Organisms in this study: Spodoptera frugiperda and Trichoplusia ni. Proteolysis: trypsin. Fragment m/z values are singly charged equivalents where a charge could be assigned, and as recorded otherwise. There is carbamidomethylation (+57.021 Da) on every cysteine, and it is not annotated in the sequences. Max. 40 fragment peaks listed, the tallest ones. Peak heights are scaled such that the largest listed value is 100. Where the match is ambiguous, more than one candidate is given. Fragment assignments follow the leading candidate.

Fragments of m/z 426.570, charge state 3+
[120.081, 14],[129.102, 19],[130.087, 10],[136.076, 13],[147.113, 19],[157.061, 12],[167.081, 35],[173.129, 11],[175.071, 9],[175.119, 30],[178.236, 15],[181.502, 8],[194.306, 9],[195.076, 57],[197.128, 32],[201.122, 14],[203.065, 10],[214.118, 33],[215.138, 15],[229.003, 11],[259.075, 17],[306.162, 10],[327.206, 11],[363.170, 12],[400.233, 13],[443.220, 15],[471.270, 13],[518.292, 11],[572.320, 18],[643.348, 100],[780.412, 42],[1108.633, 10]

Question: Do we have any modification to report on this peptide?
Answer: No, none to report.

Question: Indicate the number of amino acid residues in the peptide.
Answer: Number of residues: 12.

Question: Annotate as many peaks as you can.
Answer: 175.119 = y1, 215.138 = a2, 400.233 = y3, 471.270 = y4, 518.292 = y10^2, 572.320 = y5, 643.348 = y6, 780.412 = y7

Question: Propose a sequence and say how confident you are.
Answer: ELAALHATAPQR
Confidence: 99%

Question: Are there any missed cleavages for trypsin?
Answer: The peptide contains none.

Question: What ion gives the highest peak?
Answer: The identity of the m/z 643.348 peak is y6: the last 6 residues (ATAPQR), charge 1+.

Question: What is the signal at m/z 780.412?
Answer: The ion y7 gives the peak at m/z 780.412; it corresponds to the last 7 residues (HATAPQR), charge 1+.

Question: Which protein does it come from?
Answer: Nuclear pore complex protein Nup205 (LOC118262744, A0A9R0CV45, Spodoptera frugiperda), residues 1201 to 1212 (other genes whose proteins hold it: 3).